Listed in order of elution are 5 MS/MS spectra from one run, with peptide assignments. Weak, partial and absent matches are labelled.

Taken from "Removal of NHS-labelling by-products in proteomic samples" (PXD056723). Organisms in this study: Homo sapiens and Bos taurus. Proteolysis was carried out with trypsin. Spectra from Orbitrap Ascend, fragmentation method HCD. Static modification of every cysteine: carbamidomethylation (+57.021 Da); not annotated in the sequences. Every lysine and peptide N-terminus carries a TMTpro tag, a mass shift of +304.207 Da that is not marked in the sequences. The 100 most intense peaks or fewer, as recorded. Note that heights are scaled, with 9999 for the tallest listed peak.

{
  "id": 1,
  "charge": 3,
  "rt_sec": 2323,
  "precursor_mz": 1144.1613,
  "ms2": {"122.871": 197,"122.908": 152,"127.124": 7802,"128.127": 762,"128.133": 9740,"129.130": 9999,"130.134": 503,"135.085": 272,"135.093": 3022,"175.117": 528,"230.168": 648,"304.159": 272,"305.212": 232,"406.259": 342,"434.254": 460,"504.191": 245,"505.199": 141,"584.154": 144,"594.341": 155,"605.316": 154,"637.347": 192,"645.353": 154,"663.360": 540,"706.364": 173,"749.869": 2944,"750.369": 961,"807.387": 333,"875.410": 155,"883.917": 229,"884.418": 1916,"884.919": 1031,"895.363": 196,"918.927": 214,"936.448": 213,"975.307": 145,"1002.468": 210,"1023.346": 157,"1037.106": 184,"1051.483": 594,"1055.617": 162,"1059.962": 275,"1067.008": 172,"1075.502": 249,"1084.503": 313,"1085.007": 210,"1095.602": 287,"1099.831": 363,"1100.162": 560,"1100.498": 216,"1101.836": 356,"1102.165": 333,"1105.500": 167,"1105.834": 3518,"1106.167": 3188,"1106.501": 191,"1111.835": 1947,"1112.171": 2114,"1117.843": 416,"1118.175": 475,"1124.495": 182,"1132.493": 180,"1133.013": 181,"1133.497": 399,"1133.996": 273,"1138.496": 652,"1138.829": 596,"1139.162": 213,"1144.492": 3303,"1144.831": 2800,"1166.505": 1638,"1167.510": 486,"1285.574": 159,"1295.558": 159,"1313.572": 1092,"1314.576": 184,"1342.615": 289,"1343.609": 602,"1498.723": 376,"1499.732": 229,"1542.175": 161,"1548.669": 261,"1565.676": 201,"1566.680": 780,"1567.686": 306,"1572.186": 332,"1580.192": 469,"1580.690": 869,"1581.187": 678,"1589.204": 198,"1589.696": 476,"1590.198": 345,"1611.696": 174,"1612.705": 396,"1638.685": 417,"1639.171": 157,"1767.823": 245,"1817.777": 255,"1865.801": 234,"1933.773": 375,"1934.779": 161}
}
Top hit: EGNTTEDDFPSS[+79.9663]PGNGNKSSNSSEER
How sure: more likely than not, 65%
Other contenders: EGNTTEDDFPS[+79.9663]SPGNGNKSSNSSEER - less likely, 25%
Peak annotations, assuming the first: 175.12 y1 +R, 304.16 y2 +E, 895.36 y8, 1498.72 y11 +GNK, 749.87 y11 2+, 883.92 y14 2+ +PGN, 434.25 b1 +E, 605.32 b3 +GN, 706.36 b4 +T, 936.45 b6 +TE, 1051.48 b7 +D, 1166.51 b8 +D, 1313.57 b9 +F, 875.41 y14-NH3 2+, 1124.50 y18-NH3 2+, 1295.56 b9-H2O, 1566.68 b12-H3PO4, 406.26 a1, 1285.57 a9, 1138.50 p-NH3 3+, 305.21 whole tag, 127.12 reporter ion, 128.13 reporter ion, 128.13 reporter ion, 129.13 reporter ion, 130.13 reporter ion, 750.37 y11 2+ isotope, 1138.83 p-NH3 3+ isotope, 1139.16 p-NH3 3+ 2nd isotope, 1167.51 b8 isotope, 1314.58 b9 isotope, 1499.73 y11 isotope, 1567.69 b12-H3PO4 isotope

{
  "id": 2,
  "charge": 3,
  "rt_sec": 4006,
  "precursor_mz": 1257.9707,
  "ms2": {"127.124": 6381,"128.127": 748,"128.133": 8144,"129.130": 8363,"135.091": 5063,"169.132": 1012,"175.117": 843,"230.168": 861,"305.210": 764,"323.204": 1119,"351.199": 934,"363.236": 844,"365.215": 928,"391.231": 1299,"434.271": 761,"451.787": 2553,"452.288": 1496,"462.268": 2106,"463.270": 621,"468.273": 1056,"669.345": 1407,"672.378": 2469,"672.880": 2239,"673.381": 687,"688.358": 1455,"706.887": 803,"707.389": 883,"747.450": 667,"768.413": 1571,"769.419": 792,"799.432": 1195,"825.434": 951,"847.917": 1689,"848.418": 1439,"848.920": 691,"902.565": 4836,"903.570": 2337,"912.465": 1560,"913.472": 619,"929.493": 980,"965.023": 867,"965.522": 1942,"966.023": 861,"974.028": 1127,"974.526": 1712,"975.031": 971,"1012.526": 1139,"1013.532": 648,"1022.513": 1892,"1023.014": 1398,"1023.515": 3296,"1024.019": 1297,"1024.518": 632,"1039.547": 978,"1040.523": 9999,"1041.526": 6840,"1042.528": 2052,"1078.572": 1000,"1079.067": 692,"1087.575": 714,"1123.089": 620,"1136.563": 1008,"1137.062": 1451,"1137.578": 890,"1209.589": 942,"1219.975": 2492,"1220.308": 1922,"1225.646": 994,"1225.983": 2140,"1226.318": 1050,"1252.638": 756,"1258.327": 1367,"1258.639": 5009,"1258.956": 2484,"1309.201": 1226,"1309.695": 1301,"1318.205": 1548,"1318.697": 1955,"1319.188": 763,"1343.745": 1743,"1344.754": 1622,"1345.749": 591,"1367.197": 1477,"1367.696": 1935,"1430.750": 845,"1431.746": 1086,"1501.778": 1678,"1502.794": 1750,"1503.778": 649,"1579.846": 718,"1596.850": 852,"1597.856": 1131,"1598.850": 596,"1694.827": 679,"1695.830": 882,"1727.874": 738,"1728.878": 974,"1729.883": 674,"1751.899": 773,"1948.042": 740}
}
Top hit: YGGSVGSQPPPVAPEPGPVPSS[+79.9663]PSQEPPTKR
How sure: almost certain, 98%
Peak annotations: 175.12 y1 +R, 902.57 y5, 451.79 y5 2+, 1343.75 y9, 672.38 y9 2+, 1694.83 y12 +PSS[+79.9663], 847.92 y12 2+, 468.27 b1 +Y, 669.35 b4 +GGS, 768.41 b5 +V, 825.43 b6 +G, 912.47 b7 +S, 1040.52 b8 +Q, 1430.75 b12, 1501.78 b13 +A, 1727.87 b15 +PE, 706.89 y10-H3PO4 2+, 1596.85 y12-H3PO4, 974.03 y16-H3PO4 2+, 1022.51 b8-H2O, 1012.53 a8, 351.20 int. PGPV, 365.22 int. PPVA, 391.23 int. PPPV, 462.27 int. PPPVA, 305.21 whole tag, 127.12 reporter ion, 128.13 reporter ion, 128.13 reporter ion, 129.13 reporter ion, 452.29 y5 2+ isotope, 463.27 int. PPPVA isotope, 672.88 y9 2+ isotope, 673.38 y9 2+ 2nd isotope, 707.39 y10-H3PO4 2+ isotope, 769.42 b5 isotope, 848.42 y12 2+ isotope, 848.92 y12 2+ 2nd isotope, 903.57 y5 isotope, 913.47 b7 isotope, 974.53 y16-H3PO4 2+ isotope, 975.03 y16-H3PO4 2+ 2nd isotope, 1013.53 a8 isotope, 1041.53 b8 isotope, 1042.53 b8 2nd isotope, 1344.75 y9 isotope, 1345.75 y9 2nd isotope, 1431.75 b12 isotope, 1502.79 b13 isotope, 1597.86 y12-H3PO4 isotope, 1598.85 y12-H3PO4 2nd isotope, 1695.83 y12 isotope, 1728.88 b15 isotope, 1729.88 b15 2nd isotope

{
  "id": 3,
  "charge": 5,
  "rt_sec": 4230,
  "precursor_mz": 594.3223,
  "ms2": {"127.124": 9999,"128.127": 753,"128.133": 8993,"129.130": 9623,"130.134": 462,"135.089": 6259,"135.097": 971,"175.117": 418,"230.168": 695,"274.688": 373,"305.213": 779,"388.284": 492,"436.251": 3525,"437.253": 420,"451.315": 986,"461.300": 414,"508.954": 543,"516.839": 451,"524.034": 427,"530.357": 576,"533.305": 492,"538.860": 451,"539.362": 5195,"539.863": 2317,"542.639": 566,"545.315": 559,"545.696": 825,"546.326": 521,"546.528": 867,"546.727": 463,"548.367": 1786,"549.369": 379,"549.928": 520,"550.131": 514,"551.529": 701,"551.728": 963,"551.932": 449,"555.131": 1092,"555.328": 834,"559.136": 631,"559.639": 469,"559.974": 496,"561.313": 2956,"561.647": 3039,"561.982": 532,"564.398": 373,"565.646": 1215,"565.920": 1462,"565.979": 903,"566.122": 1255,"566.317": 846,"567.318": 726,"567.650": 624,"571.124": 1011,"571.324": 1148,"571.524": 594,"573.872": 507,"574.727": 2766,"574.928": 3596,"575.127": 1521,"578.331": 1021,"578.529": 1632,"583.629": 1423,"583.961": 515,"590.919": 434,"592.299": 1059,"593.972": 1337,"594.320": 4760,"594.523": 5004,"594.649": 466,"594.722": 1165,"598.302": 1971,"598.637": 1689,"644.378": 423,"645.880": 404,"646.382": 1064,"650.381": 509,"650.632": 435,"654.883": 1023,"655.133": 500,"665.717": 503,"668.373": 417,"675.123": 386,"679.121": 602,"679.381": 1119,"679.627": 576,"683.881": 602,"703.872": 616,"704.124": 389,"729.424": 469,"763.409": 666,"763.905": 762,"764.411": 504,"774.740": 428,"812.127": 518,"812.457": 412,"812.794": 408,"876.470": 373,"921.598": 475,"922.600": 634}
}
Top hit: MPLTEPLRGRS[+79.9663]TS[+79.9663]PKPK
How sure: more likely than not, 75%
Other contenders: MPLTEPLRGRST[+79.9663]S[+79.9663]PKPK - less likely, 20%
Peak annotations, assuming the first: 451.32 y1 +K, 548.37 y2 +P, 274.69 y2 2+, 539.36 y4 2+ +PK, 774.74 y14 3+, 436.25 b1 +M, 533.31 b2 +P, 646.38 b3 +L, 876.47 b5 +TE, 530.36 y2-H2O, 573.87 y5-H3PO4 2+, 729.42 b4-H2O, 574.73 p-H3PO4 5+, 590.92 p-NH3 5+, 594.32 p 5+, 305.21 whole tag, 127.12 reporter ion, 128.13 reporter ion, 128.13 reporter ion, 129.13 reporter ion, 130.13 reporter ion, 437.25 b1 isotope, 539.86 y4 2+ isotope, 549.37 y2 isotope, 574.93 p-H3PO4 5+ isotope, 575.13 p-H3PO4 5+ 2nd isotope, 594.52 p 5+ isotope, 594.72 p 5+ 2nd isotope

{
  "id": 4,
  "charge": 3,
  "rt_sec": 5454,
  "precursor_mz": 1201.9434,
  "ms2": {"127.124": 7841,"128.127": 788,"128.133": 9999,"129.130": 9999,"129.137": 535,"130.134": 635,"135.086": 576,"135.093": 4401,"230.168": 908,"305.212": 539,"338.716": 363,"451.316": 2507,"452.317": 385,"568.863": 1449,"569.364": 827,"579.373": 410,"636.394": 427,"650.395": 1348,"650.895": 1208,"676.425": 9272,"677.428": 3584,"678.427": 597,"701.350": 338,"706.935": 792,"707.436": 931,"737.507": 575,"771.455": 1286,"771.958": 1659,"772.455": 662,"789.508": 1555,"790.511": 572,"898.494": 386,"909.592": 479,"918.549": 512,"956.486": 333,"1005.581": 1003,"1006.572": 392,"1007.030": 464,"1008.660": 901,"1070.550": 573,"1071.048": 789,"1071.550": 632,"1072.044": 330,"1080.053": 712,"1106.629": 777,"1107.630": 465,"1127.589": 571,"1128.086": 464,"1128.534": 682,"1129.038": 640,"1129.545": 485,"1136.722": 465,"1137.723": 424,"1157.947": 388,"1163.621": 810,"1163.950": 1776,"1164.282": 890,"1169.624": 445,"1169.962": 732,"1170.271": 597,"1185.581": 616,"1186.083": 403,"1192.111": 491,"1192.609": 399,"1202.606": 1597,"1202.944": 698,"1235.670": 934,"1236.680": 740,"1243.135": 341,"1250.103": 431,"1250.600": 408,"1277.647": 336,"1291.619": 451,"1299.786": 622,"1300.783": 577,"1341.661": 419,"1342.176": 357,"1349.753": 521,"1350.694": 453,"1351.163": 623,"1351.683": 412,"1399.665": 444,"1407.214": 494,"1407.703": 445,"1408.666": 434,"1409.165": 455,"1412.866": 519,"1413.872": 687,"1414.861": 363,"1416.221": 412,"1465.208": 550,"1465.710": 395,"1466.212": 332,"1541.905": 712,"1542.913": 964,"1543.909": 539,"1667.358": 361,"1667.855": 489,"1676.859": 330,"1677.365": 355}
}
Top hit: KTAVQYIESS[+79.9663]DSEEIETSELPQK
How sure: more likely than not, 70%
Other contenders: KTAVQYIESSDS[+79.9663]EEIETSELPQK - less likely, 20%; KTAVQYIES[+79.9663]SDSEEIETSELPQK - less likely, 10%
Peak annotations, assuming the first: 451.32 y1 +K, 579.37 y2 +Q, 676.43 y3 +P, 338.72 y3 2+, 789.51 y4 +L, 918.55 y5 +E, 1005.58 y6 +S, 1106.63 y7 +T, 1235.67 y8 +E, 737.51 b1 +K, 909.59 b3 +TA, 1008.66 b4 +V, 1136.72 b5 +Q, 568.86 b5 2+, 1299.79 b6 +Y, 650.40 b6 2+, 1412.87 b7 +I, 706.94 b7 2+, 1541.91 b8 +E, 771.46 b8 2+, 1128.53 b14 2+, 1185.58 y18-H3PO4 2+, 1291.62 b17-NH3 2+, 1399.67 b19-NH3 2+, 305.21 whole tag, 127.12 reporter ion, 128.13 reporter ion, 128.13 reporter ion, 129.13 reporter ion, 129.14 reporter ion, 130.13 reporter ion, 452.32 y1 isotope, 569.36 b5 2+ isotope, 650.90 b6 2+ isotope, 677.43 y3 isotope, 678.43 y3 2nd isotope, 707.44 b7 2+ isotope, 771.96 b8 2+ isotope, 772.46 b8 2+ 2nd isotope, 790.51 y4 isotope, 1107.63 y7 isotope, 1129.04 b14 2+ isotope, 1129.55 b14 2+ 2nd isotope, 1137.72 b5 isotope, 1186.08 y18-H3PO4 2+ isotope, 1236.68 y8 isotope, 1300.78 b6 isotope, 1413.87 b7 isotope, 1542.91 b8 isotope, 1543.91 b8 2nd isotope

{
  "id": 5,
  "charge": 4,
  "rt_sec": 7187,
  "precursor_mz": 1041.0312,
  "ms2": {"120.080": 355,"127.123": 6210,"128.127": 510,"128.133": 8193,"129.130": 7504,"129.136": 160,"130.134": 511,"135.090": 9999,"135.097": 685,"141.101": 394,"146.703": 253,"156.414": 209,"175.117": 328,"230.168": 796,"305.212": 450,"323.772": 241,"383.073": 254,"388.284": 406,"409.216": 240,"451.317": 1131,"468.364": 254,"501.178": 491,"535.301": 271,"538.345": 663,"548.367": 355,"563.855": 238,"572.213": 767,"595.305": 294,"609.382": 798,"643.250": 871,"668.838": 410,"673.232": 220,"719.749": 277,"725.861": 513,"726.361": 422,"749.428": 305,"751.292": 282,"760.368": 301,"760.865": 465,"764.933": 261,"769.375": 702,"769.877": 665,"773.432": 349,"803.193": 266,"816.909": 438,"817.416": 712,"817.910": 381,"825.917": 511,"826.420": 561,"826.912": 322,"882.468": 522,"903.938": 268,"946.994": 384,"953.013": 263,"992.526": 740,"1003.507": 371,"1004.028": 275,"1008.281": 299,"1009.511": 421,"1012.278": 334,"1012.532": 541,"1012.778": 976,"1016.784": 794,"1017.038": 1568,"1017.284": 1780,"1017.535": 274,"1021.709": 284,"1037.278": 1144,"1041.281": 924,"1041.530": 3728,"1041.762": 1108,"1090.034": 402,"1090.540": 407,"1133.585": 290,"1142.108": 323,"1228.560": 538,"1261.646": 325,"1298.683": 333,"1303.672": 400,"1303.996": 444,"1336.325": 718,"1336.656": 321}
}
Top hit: IRQEDENFNSLLQNGDILNSS[+79.9663]TEEKFK
How sure: about even, 40%
Other contenders: IRQEDENFNSLLQNGDILNS[+79.9663]STEEKFK - less likely, 35%; IRQEDENFNSLLQNGDILNSST[+79.9663]EEKFK - less likely, 15%
Peak annotations, assuming the first: 451.32 y1 +K, 992.53 y11 2+, 595.31 b7 2+, 668.84 b8 2+ +F, 725.86 b9 2+ +N, 769.38 b10 2+ +S, 825.92 b11 2+ +L, 1003.51 b14 2+ +LQN, 773.43 y8-H3PO4 2+, 1303.67 y17-H2O 2+, 760.37 b10-H2O 2+, 760.87 b10-NH3 2+, 816.91 b11-H2O 2+, 120.08 Imm-F, 305.21 whole tag, 127.12 reporter ion, 128.13 reporter ion, 128.13 reporter ion, 129.13 reporter ion, 129.14 reporter ion, 130.13 reporter ion, 726.36 b9 2+ isotope, 769.88 b10 2+ isotope, 817.42 b11-H2O 2+ isotope, 817.91 b11-H2O 2+ 2nd isotope, 826.42 b11 2+ isotope